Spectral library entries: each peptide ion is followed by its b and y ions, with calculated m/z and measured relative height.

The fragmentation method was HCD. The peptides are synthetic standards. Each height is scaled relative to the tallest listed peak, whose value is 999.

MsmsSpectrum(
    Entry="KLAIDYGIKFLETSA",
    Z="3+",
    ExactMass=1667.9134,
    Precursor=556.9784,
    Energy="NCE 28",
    MZ=[177.087, 242.186, 278.135, 313.223, 381.213, 407.177, 426.307, 437.755, 541.334, 575.337, 631.879, 696.400, 704.398, 746.924, 761.419, 790.440, 795.425, 874.503, 965.530, 1002.598, 1149.667],
    abundance=[999, 59, 144, 68, 31, 46, 205, 23, 414, 125, 384, 492, 147, 463, 190, 210, 49, 501, 37, 81, 29],
    ion=["y2", "b2", "y3", "b3", "b7^2+", "y4", "b4", "b8^2+", "b5", "b10^2+", "b11^2+", "b12^2+", "b6", "b13^2+", "b7", "b14^2+", "y7", "b8", "y9", "b9", "b10"]
)

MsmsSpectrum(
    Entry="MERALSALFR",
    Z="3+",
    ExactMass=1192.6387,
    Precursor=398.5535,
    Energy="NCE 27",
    MZ=[175.119, 209.099, 218.139, 244.618, 253.658, 261.090, 297.174, 301.160, 322.187, 344.676, 417.191, 435.271, 467.285, 488.229, 506.309, 531.806, 593.341, 601.313, 688.345, 706.425, 759.382, 777.462],
    abundance=[237, 11, 61, 51, 14, 25, 16, 31, 541, 33, 78, 642, 230, 186, 400, 999, 573, 230, 169, 36, 176, 28],
    ion=["y1", "b3^2+", "y3^2+", "b4^2+", "y4^2+", "b2", "y5^2+", "b5^2+", "y2", "b6^2+", "b3", "y3", "y8^2+", "b4", "y4", "y9^2+", "y5", "b5", "b6", "y6", "b7", "y7"]
)

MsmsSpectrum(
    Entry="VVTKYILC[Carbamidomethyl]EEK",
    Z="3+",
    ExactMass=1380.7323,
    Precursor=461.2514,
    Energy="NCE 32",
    MZ=[147.113, 199.144, 276.155, 283.118, 300.192, 339.660, 405.198, 428.287, 489.278, 541.781, 565.229, 591.350, 592.305, 618.321, 641.839, 678.313, 704.434, 791.397, 954.460, 1082.555, 1183.603],
    abundance=[107, 216, 191, 22, 12, 18, 110, 28, 7, 238, 589, 79, 221, 10, 110, 559, 70, 443, 999, 91, 26],
    ion=["y1", "b2", "y2", "y4^2+", "b3", "y5^2+", "y3", "b4", "b8^2+", "y8^2+", "y4", "b5", "y9^2+", "b10^2+", "y10^2+", "y5", "b6", "y6", "y7", "y8", "y9"]
)

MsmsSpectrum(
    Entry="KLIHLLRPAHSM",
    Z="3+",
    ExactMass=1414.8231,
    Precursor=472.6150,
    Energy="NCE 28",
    MZ=[150.058, 237.090, 242.186, 246.668, 355.270, 374.149, 437.803, 462.758, 492.329, 521.848, 531.287, 542.239, 587.829, 590.377, 605.413, 633.893, 644.371, 698.340, 811.424, 924.508, 1061.567],
    abundance=[371, 936, 142, 30, 127, 61, 62, 110, 87, 146, 983, 187, 999, 724, 45, 145, 814, 80, 260, 264, 63],
    ion=["y1", "y2", "b2", "b4^2+", "b3", "y3", "b7^2+", "y8^2+", "b4", "b9^2+", "y9^2+", "y5", "y10^2+", "b10^2+", "b5", "b11^2+", "y11^2+", "y6", "y7", "y8", "y9"]
)

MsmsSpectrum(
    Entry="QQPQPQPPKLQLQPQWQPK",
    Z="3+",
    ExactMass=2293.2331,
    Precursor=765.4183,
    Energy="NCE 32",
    MZ=[147.113, 244.166, 257.124, 354.177, 372.224, 482.236, 745.928, 783.415, 794.454, 907.010, 911.473, 962.015, 1019.565, 1024.557, 1152.616, 1265.700, 1587.901],
    abundance=[93, 412, 277, 54, 40, 42, 47, 414, 999, 389, 65, 33, 229, 49, 51, 46, 119],
    ion=["y1", "y2", "b2", "b3", "y3", "b4", "y12^2+", "y6", "y13^2+", "y15^2+", "y7", "b16^2+", "y17^2+", "y8", "y9", "y10", "y13"]
)